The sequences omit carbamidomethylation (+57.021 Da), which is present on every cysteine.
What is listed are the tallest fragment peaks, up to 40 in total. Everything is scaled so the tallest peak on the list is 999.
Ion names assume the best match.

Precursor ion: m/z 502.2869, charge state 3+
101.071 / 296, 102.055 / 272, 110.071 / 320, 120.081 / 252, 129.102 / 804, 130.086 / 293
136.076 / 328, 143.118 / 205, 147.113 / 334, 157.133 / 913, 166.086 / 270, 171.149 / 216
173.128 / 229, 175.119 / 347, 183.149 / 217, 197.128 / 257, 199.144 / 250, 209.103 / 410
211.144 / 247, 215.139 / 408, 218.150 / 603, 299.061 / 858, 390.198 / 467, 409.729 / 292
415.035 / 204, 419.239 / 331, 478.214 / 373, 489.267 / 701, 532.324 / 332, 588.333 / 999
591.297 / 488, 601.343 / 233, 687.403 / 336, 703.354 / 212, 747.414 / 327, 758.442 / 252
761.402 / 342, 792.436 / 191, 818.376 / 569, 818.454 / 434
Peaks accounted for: 147.11 = y1 +K | 218.15 = y2 +A | 390.20 = y4 +GD | 489.27 = y5 +V | 588.33 = y6 +V | 687.40 = y7 +V | 758.44 = y8 +A | 209.10 = b2 +AH | 419.24 = b4 +PL | 532.32 = b5 +I | 747.41 = b7 +SQ | 818.45 = b8 +A | 409.73 = b8 2+ | 129.10 = y1-H2O | 130.09 = y1-NH3 | 601.34 = b6-H2O | 171.15 = int(VV-CO) | 183.15 = int(PL-CO) | 199.14 = int(VV) | 211.14 = int(PL) | 101.07 = imm(Q) | 110.07 = imm(H)
Proposed sequence: AHPLISQAVVVGDAK - confident
Molecular formula: C67H113N19O20; Calculated mass: 1503.8409 Da; Mass error: -1.4 ppm; Cleavages seen: 10 of 14; Protein: Long-chain-fatty-acid--CoA ligase FadD15 (fadD15, O53521); Position in protein: 484-498; Protein's organism: Mycobacterium tuberculosis; Observed mass: 1503.839 Da; Order not fixed by the main ion series: A1-H2, P3-L4, S6-Q7, G12-D13

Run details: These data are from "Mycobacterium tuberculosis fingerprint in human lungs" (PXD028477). Organisms in this study: Homo sapiens and Mycobacterium tuberculosis H37Rv. The sample: material: exhaled breath condensate; extract: total protein, trypsin digest. The proteins had been digested by trypsin. For these measurements the instrument was Q Exactive HF-X.